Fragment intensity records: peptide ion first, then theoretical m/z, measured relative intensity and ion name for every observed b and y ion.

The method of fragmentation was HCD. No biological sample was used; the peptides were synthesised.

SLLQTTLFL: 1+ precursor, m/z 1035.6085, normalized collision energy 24
(279.170, 126) "y2"
(314.207, 79) "b3"
(442.266, 138) "b4"
(543.314, 247) "b5"
(594.350, 145) "y5"
(644.361, 378) "b6"
(722.408, 307) "y6"
(757.445, 693) "b7"
(835.492, 132) "y7"
(904.514, 999) "b8"

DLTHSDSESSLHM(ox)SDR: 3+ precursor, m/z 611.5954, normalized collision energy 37
(175.119, 999) "y1"
(229.118, 613) "b2"
(290.146, 147) "y2"
(330.166, 80) "b3"
(331.140, 536) "y5(2+)"
(377.178, 559) "y3"
(387.682, 133) "y6(2+)"
(431.198, 61) "y7(2+)"
(467.225, 265) "b4"
(474.714, 211) "y8(2+)"
(524.213, 715) "y4"
(554.257, 252) "b5"
(582.751, 189) "y10(2+)"
(640.265, 103) "y11(2+)"
(661.272, 720) "y5"
(669.284, 250) "b6"
(683.781, 324) "y12(2+)"
(752.310, 202) "y13(2+)"
(756.316, 232) "b7"
(774.356, 86) "y6"
(861.388, 121) "y7"
(948.420, 174) "y8"
(972.391, 178) "b9"
(1059.422, 114) "b10"
(1164.495, 75) "y10"
(1172.507, 99) "b11"
(1366.554, 101) "y12"

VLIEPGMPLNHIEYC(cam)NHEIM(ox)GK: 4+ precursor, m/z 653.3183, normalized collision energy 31
(147.113, 46) "y1"
(204.134, 51) "y2"
(213.160, 775) "b2"
(326.244, 166) "b3"
(351.170, 58) "y3"
(365.681, 19) "y6(2+)"
(455.286, 68) "b4"
(464.254, 52) "y4"
(502.718, 20) "y8(2+)"
(516.231, 18) "y12(3+)"
(554.245, 19) "y13(3+)"
(584.250, 42) "y9(2+)"
(593.296, 56) "y5"
(624.291, 299) "y15(3+)"
(648.771, 25) "y10(2+)"
(667.971, 58) "y16(3+)"
(686.978, 68) "y17(3+)"
(705.313, 55) "y11(2+)"
(719.329, 999) "y18(3+)"
(730.355, 37) "y6"
(773.842, 48) "y12(2+)"
(830.864, 41) "y13(2+)"
(837.454, 22) "b8"
(844.398, 30) "y7"
(887.406, 21) "y14(2+)"
(935.932, 380) "y15(2+)"
(1001.453, 25) "y16(2+)"
(1029.963, 49) "y17(2+)"
(1078.490, 120) "y18(2+)"
(1167.492, 17) "y9"
(1296.535, 30) "y10"

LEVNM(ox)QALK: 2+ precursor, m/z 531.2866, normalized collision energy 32
(147.113, 162) "y1"
(243.134, 999) "b2"
(260.197, 100) "y2"
(303.668, 3) "y5(2+)"
(331.234, 88) "y3"
(342.202, 34) "b3"
(360.689, 40) "y6(2+)"
(410.223, 75) "y7(2+)"
(456.245, 9) "b4"
(459.293, 76) "y4"
(474.745, 8) "y8(2+)"
(603.281, 10) "b5"
(606.328, 131) "y5"
(720.371, 492) "y6"
(731.339, 43) "b6"
(819.439, 772) "y7"
(915.460, 2) "b8"
(948.482, 218) "y8"

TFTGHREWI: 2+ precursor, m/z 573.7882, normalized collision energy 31
(132.102, 55) "y1"
(249.123, 378) "b2"
(318.181, 44) "y2"
(350.171, 52) "b3"
(370.696, 95) "y5(2+)"
(399.206, 89) "y6(2+)"
(407.193, 6) "b4"
(415.201, 62) "b7(2+)"
(449.730, 434) "y7(2+)"
(508.241, 122) "b8(2+)"
(523.264, 159) "y8(2+)"
(544.251, 10) "b5"
(603.325, 129) "y4"
(700.353, 38) "b6"
(740.384, 152) "y5"
(797.405, 467) "y6"
(829.395, 87) "b7"
(898.453, 999) "y7"
(1015.474, 30) "b8"
(1045.521, 30) "y8"

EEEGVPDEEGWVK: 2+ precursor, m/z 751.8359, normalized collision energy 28
(147.113, 27) "y1"
(246.181, 18) "y2"
(259.092, 81) "b2"
(388.135, 28) "b3"
(432.261, 15) "y3"
(445.157, 60) "b4"
(480.227, 104) "y8(2+)"
(489.282, 42) "y4"
(544.225, 48) "b5"
(618.325, 26) "y5"
(747.367, 59) "y6"
(862.394, 33) "y7"
(959.447, 999) "y8"
(1058.515, 24) "y9"
(1115.537, 70) "y10"
(1244.579, 52) "y11"

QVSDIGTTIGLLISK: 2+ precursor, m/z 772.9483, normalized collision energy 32
(147.113, 584) "y1"
(228.134, 465) "b2"
(234.145, 344) "y2"
(347.229, 98) "y3"
(430.193, 227) "b4"
(460.313, 184) "y4"
(543.277, 66) "b5"
(630.419, 401) "y6"
(743.503, 67) "y7"
(844.550, 244) "y8"
(945.598, 174) "y9"
(1002.619, 999) "y10"
(1115.703, 208) "y11"
(1317.762, 604) "y13"

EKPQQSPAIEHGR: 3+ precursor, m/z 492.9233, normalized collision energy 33
(175.119, 93) "y1"
(185.103, 161) "y3(2+)"
(232.140, 211) "y2"
(249.625, 60) "y4(2+)"
(258.145, 43) "b2"
(306.161, 198) "b5(2+)"
(306.167, 198) "y5(2+)"
(341.685, 29) "y6(2+)"
(369.199, 771) "y3"
(390.212, 334) "y7(2+)"
(433.722, 121) "b8(2+)"
(433.728, 121) "y8(2+)"
(483.256, 31) "b4"
(497.757, 55) "y9(2+)"
(498.242, 950) "y4"
(561.786, 60) "y10(2+)"
(610.313, 999) "y11(2+)"
(611.315, 655) "b5"
(611.326, 655) "y5"
(674.360, 37) "y12(2+)"
(682.363, 260) "y6"
(698.347, 95) "b6"
(779.416, 825) "y7"
(866.437, 578) "b8"
(866.448, 578) "y8"
(994.506, 450) "y9"

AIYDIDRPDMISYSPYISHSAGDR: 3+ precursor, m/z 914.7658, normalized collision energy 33
(175.119, 333) "y1"
(185.128, 294) "b2"
(321.651, 91) "y6(2+)"
(347.167, 52) "y3"
(348.192, 42) "b3"
(365.167, 83) "y7(2+)"
(418.204, 87) "y4"
(421.709, 95) "y8(2+)"
(463.219, 93) "b4"
(503.241, 87) "y9(2+)"
(505.237, 334) "y5"
(530.259, 51) "b9(2+)"
(551.767, 503) "y10(2+)"
(595.283, 196) "y11(2+)"
(595.779, 161) "b10(2+)"
(642.295, 281) "y6"
(652.321, 38) "b11(2+)"
(695.837, 42) "b12(2+)"
(720.331, 30) "y13(2+)"
(729.327, 784) "y7"
(842.411, 403) "y8"
(847.431, 134) "b7"
(1005.475, 269) "y9"
(1026.484, 107) "y18(2+)"
(1059.510, 251) "b9"
(1083.997, 37) "y19(2+)"
(1102.528, 999) "y10"
(1119.530, 61) "b19(2+)"
(1140.539, 58) "y20(2+)"
(1189.560, 382) "y11"
(1190.551, 421) "b10"
(1198.053, 57) "y21(2+)"
(1198.565, 148) "b21(2+)"
(1279.584, 257) "y22(2+)"
(1303.635, 169) "b11"
(1352.623, 86) "y12"
(1390.667, 191) "b12"
(1439.655, 162) "y13"
(1553.730, 90) "b13"
(1640.762, 143) "b14"

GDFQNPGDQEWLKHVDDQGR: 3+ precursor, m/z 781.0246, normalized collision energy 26
(173.056, 7) "b2"
(175.119, 2) "y1"
(320.124, 56) "b3"
(360.199, 65) "y3"
(413.694, 24) "y7(2+)"
(448.183, 55) "b4"
(475.226, 35) "y4"
(477.741, 17) "y8(2+)"
(534.283, 10) "y9(2+)"
(562.226, 132) "b5"
(590.253, 31) "y5"
(627.323, 15) "y10(2+)"
(659.278, 9) "b6"
(689.321, 24) "y6"
(691.844, 11) "y11(2+)"
(755.873, 62) "y12(2+)"
(813.387, 21) "y13(2+)"
(826.380, 64) "y7"
(831.327, 7) "b8"
(841.898, 71) "y14(2+)"
(876.410, 11) "b15(2+)"
(890.424, 999) "y15(2+)"
(947.446, 356) "y16(2+)"
(954.475, 28) "y8"
(991.437, 15) "b17(2+)"
(1011.475, 40) "y17(2+)"
(1067.559, 9) "y9"
(1085.009, 9) "y18(2+)"
(1253.639, 8) "y10"

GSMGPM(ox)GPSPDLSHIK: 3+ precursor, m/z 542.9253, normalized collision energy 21
(145.061, 66) "b2"
(147.113, 9) "y1"
(260.197, 8) "y2"
(276.101, 28) "b3"
(299.190, 13) "y5(2+)"
(333.123, 117) "b4"
(397.256, 6) "y3"
(405.229, 178) "y7(2+)"
(430.175, 3) "b5"
(448.745, 8) "y8(2+)"
(484.288, 21) "y4"
(497.272, 42) "y9(2+)"
(525.783, 178) "y10(2+)"
(577.211, 35) "b6"
(597.372, 25) "y5"
(599.300, 29) "y11(2+)"
(634.232, 15) "b7"
(647.827, 583) "y12(2+)"
(676.337, 999) "y13(2+)"
(684.290, 6) "b14(2+)"
(712.399, 17) "y6"
(740.832, 8) "b15(2+)"
(741.858, 301) "y14(2+)"
(785.374, 3) "y15(2+)"
(809.452, 83) "y7"
(818.317, 27) "b9"
(896.484, 13) "y8"
(993.536, 12) "y9"
(1030.397, 7) "b11"
(1050.558, 17) "y10"